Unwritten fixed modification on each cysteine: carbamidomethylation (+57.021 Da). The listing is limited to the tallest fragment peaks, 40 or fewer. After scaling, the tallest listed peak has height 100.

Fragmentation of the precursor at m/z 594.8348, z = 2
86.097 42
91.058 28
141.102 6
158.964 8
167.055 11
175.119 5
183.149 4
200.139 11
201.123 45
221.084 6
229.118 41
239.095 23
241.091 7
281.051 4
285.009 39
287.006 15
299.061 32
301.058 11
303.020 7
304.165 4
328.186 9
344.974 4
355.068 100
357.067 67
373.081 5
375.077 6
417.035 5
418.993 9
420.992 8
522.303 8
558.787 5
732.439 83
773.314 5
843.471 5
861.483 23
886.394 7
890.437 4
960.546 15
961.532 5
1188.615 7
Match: DIVEPITFVR (prob. 99%)
PTMs: none | Elemental formula: C55H89N13O16 | Theoretical neutral mass: 1187.6550 Da | Matched intensity: 38% | Cleavages seen: 5 of 9 | Organism: Candidatus Nitrosocaldus | Order not fixed by the main ion series: D1-I2, P5-I6, T7-V9
Explained peaks: 175.119 y1; 522.303 y4; 732.439 y6; 861.483 y7; 960.546 y8; 229.118 b2; 328.186 b3; 843.471 y7-H2O; 201.123 a2; 86.097 L/I immonium

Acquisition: Organism: Candidatus Nitrosocaldus cavascurensis. Sample details: material: cell membrane fraction; medium: freshwater medium with 1 mM ammonium chloride and 1 mM pyruvate; setting: bioreactor batch culture at 68 °C, pH 7.0; extract: n-dodecyl-beta-D-maltoside solubilized membrane proteins, blue-native PAGE gel bands. Digestion: trypsin. Measured on Q Exactive HF. Fragment m/z values are singly charged equivalents where a charge could be assigned, and as recorded otherwise.